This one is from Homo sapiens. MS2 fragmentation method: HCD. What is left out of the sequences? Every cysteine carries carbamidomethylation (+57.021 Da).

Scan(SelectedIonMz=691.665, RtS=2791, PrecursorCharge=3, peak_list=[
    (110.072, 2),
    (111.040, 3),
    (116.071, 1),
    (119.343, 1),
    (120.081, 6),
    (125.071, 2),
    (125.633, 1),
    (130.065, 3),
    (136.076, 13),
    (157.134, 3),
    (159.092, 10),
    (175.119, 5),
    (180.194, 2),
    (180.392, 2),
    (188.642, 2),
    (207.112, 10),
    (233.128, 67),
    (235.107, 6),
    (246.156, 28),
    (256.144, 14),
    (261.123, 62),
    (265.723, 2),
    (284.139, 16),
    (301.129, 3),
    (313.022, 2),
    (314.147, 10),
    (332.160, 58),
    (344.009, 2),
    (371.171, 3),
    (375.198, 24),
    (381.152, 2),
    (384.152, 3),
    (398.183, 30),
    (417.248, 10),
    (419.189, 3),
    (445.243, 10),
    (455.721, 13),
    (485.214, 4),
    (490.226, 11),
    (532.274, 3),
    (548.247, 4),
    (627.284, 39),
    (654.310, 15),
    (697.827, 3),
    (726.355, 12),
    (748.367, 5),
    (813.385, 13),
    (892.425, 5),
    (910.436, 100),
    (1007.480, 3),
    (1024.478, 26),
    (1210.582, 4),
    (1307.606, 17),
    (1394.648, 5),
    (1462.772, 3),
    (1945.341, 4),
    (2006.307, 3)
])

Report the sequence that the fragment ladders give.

The precursor ion (m/z 691.665, charge 3+) has a neutral mass of 2071.973 Da.

y series, C-terminal end first, starting from the mass of water plus a proton (19.018):
y1 175.119: +156.101 = R
y2 246.156: +71.037 = A
y3 375.198: +129.042 = E
y4 490.226: +115.028 = D
y5 627.284: +137.058 = H
y6 726.355: +99.071 = V
y7 813.385: +87.030 = S
y8 910.436: +97.051 = P
y9 1024.478: +114.042 = N
y11 1307.606: +283.128 = tentatively P + W, order unknown
y12 1394.648: +87.042 = S
Last y ion to MH+: 678.33 = an unassigned stretch

b ladder, read from the N-terminal end, beginning with a proton (1.007):
b2 261.123: +260.116 = tentatively L/I + M(+15.99), or P + Y, order unknown
b3 332.160: +71.037 = A
b4 445.243: +113.083 = L/I
b5 532.274: +87.031 = S

From b 532.274, y 1394.648 and the neutral mass: 147.07 = F

Together the steps give {260.116}ALSFS{283.128}NPSVHDEAR, with each open stretch written as its mass. I and L are not distinguished.

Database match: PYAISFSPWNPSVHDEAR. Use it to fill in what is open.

Gap 260.116 -> PY (260.116)
Gap 283.128 -> PW (283.132)
The peptide's calculated mass is 2071.975 Da.

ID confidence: 99%
Peak identities: y8 (910.436) | a2 (233.128) | b2 (261.123) | b3 (332.160) | y5 (627.284) | int. PWN (398.183) | y2 (246.156) | y9 (1024.478) | y3 (375.198) | y11 (1307.606) | int. PW (284.139) | y11 2+ (654.310) | int. PW-CO (256.144) | immonium Y (136.076) | y8 2+ (455.721) | y7 (813.385) | y6 (726.355) | y4 (490.226) | b4 (445.243) | int. YA-CO (207.112) | a4 (417.248) | immonium W (159.092) | y5 2+ (314.147) | int. YA (235.107) | immonium F (120.081) | y1 (175.119) | b7-H2O (748.367) | y8-H2O (892.425) | y12 (1394.648) | int. SPWN (485.214) | int. WN (301.129) | y12 2+ (697.827) | int. SFSP (419.189) | b5 (532.274) | int. SPW (371.171) | immonium H (110.072)